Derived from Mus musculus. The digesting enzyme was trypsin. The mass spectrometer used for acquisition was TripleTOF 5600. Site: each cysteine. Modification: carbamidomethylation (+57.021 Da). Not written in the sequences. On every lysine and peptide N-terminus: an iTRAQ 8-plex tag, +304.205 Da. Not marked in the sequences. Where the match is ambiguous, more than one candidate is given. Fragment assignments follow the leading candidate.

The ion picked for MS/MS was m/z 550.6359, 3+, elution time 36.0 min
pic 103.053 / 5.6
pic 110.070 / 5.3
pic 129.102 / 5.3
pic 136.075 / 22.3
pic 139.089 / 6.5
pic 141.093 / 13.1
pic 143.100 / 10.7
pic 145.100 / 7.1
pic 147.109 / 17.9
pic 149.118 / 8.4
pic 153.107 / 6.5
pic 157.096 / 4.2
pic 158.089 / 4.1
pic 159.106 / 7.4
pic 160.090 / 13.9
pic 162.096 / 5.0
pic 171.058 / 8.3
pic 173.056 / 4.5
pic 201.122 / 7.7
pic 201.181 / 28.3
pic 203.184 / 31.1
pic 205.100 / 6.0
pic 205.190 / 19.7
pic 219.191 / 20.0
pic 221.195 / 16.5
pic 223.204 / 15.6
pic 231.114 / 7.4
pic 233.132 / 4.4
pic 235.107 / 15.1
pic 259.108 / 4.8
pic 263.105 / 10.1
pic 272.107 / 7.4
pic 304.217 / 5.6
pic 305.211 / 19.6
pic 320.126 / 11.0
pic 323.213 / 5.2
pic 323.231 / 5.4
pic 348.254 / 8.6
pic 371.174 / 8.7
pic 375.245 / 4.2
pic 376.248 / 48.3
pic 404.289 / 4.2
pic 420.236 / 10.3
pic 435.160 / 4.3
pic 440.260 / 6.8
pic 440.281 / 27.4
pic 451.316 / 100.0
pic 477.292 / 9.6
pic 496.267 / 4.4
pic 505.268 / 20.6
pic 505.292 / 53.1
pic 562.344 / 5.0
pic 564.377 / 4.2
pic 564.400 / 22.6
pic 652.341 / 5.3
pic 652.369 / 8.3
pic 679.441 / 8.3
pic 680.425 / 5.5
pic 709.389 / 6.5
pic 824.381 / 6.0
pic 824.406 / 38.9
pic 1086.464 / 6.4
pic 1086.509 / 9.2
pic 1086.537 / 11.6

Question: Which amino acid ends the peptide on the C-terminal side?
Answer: K, that is, lysine.

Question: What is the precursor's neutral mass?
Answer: The expression (m/z − 1.00728) × 3 evaluates to 1648.886 Da.

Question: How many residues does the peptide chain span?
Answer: The peptide has 9 residues.

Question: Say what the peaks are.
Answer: y1 at 451.316 | y2 at 564.400 | y3 at 679.441 | b1 at 376.248 | b2 at 505.292 | b3 at 652.369 | b4 at 709.389 | b5 at 824.406 | b7 at 1086.509 | a1 at 348.254 | a2 at 477.292 | FGD internal at 320.126 | tag ion at 305.211

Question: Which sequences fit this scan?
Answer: AEFGDFDIK
Confidence: 0.99
Could also be: n/a

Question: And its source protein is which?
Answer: PHD finger protein 6 (Phf6, Q9D4J7), residues 258 to 266.